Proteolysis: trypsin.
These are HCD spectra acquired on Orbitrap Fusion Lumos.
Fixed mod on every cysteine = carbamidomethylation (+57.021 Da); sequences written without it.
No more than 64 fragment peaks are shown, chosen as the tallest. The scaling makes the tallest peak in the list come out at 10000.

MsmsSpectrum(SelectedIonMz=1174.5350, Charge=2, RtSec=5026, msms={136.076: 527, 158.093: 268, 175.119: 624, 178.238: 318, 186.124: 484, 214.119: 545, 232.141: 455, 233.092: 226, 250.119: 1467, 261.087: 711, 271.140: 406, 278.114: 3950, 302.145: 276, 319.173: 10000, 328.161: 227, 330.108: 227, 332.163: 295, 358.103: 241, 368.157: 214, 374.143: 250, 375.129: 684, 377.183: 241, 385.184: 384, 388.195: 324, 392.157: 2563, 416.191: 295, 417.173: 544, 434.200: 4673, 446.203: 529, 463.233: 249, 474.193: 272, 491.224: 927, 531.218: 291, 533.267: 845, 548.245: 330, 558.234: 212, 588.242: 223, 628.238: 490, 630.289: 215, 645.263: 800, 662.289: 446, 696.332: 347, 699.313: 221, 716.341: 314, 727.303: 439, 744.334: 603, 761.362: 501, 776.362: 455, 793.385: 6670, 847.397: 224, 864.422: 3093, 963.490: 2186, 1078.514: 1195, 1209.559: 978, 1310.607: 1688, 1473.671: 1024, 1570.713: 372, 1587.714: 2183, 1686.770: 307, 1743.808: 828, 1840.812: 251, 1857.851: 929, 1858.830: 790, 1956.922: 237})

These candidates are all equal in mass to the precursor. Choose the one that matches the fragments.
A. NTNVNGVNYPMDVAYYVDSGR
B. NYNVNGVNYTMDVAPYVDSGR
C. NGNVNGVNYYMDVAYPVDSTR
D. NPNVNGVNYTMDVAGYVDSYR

B - NYNVNGVNYTMDVAPYVDSGR.

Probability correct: 99%
Identified fragments:
175.12 y1
232.14 y2
319.17 y3
434.20 y4
533.27 y5
696.33 y6
793.39 y7
864.42 y8
963.49 y9
1078.51 y10
1209.56 y11
1310.61 y12
1473.67 y13
1587.71 y14
1686.77 y15
1743.81 y16
1857.85 y17
1956.92 y18
278.11 b2
392.16 b3
491.22 b4
662.29 b6
761.36 b7
158.09 y1-NH3
302.15 y3-NH3
416.19 y4-H2O
417.17 y4-NH3
776.36 y7-NH3
847.40 y8-NH3
1840.81 y17-NH3
261.09 b2-NH3
374.14 b3-H2O
375.13 b3-NH3
588.24 b5-NH3
645.26 b6-NH3
744.33 b7-NH3
250.12 a2
463.23 a4
186.12 internal NV-CO
214.12 internal NV
271.14 internal VNG
328.16 internal NVN
332.16 internal APY
377.18 internal YNV
385.18 internal NVNG
136.08 Y immonium